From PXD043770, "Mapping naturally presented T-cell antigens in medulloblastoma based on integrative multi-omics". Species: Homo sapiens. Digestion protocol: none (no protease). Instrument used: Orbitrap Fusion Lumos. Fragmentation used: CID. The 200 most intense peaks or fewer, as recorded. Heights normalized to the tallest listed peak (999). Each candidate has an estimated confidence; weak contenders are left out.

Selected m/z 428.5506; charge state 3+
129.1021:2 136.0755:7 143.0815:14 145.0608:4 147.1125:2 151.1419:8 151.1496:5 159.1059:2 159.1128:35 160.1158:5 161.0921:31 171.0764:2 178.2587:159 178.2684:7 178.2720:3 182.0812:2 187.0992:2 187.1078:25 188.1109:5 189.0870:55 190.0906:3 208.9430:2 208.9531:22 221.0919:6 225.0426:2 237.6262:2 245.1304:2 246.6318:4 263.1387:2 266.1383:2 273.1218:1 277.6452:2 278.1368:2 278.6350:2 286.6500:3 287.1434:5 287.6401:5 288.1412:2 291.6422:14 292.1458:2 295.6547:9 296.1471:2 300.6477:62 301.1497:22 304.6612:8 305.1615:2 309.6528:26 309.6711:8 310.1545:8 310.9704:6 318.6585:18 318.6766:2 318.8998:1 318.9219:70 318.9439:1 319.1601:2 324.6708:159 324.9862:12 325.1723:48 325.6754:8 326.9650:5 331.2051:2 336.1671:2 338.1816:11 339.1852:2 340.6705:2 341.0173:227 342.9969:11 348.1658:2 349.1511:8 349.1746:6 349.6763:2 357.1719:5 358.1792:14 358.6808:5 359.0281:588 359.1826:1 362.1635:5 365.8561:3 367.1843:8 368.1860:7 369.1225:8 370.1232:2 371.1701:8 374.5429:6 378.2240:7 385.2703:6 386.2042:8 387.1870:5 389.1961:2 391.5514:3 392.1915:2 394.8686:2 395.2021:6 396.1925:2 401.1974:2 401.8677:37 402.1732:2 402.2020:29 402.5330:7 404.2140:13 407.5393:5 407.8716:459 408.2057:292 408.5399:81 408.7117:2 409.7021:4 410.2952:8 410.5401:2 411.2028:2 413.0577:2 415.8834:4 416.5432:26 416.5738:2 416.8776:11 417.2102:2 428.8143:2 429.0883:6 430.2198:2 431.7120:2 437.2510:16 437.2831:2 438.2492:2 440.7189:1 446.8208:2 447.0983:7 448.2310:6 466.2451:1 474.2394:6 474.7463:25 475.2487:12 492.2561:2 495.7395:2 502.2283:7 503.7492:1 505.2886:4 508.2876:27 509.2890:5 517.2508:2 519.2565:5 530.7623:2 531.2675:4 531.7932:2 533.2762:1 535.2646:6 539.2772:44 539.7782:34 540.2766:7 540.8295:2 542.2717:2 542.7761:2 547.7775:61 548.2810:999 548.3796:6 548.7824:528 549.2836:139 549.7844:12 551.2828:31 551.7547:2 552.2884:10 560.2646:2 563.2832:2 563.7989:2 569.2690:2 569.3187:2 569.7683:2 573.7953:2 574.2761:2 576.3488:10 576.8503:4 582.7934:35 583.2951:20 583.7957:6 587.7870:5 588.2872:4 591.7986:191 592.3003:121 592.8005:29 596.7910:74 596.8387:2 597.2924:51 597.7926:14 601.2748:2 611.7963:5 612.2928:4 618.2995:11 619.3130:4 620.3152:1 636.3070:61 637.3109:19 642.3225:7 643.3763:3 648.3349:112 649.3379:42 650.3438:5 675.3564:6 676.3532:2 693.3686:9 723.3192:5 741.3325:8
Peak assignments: 147.11 is y_1+ +K; 404.21 is y_3+ +QE; 551.28 is y_4+ +F; 648.33 is y_5+ +P; 324.67 is y_5++; 474.75 is y_8++ +RGS; 548.28 is y_9++ +F; 365.86 is y_9+++; 591.80 is y_10++ +S; 394.87 is y_10+++; 189.09 is b_2+ +TS; 492.26 is b_4+ +FR; 246.63 is b_4++; 636.31 is b_6+ +GS; 318.66 is b_6++; 367.18 is b_7++ +P; 440.72 is b_8++ +F; 569.27 is b_10++ +QE; 129.10 is y_1-H2O+; 386.20 is y_3-H2O+; 387.19 is y_3-NH3+; 533.28 is y_4-H2O+; 539.28 is y_9-H2O++; 582.79 is y_10-H2O++; 171.08 is b_2-H2O+; 237.63 is b_4-H2O++; 531.27 is b_5-H2O+; 266.14 is b_5-H2O++; 618.30 is b_6-H2O+; 309.65 is b_6-H2O++; 358.18 is b_7-H2O++; 431.71 is b_8-H2O++; 495.74 is b_9-H2O++; 560.26 is b_10-H2O++; 161.09 is a_2+; 642.32 is prec++; 145.06 is internal GS; 245.13 is internal PF; 448.23 is internal SFRG; 502.23 is internal PFQE; 190.09 is b_2+ M+1; 310.15 is b_6-H2O++ M+1; 325.17 is y_5++ M+1; 325.68 is y_5++ M+2; 358.68 is b_7-H2O++ M+1; 359.18 is b_7-H2O++ M+2; 475.25 is y_8++ M+1; 539.78 is y_9-H2O++ M+1; 540.28 is y_9-H2O++ M+2; 548.78 is y_9++ M+1; 549.28 is y_9++ M+2; 549.78 is y_9++ M+3; 552.29 is y_4+ M+1; 569.77 is b_10++ M+1; 583.30 is y_10-H2O++ M+1; 583.80 is y_10-H2O++ M+2; 592.30 is y_10++ M+1; 592.80 is y_10++ M+2; 637.31 is b_6+ M+1; 649.34 is y_5+ M+1; 650.34 is y_5+ M+2
Suggested sequence: TSFRGSPFQEK
How sure: secure, 99%
Formula: C57H86N16O18; Theoretical neutral mass: 1282.6306 Da; Precursor mass error: -0.5 ppm; Bonds covered: 8 of 10; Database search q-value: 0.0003; Taxon: Homo sapiens; Precursor neutral mass: 1282.630 Da; Order not shown by the fragments: G5-S6, Q9-E10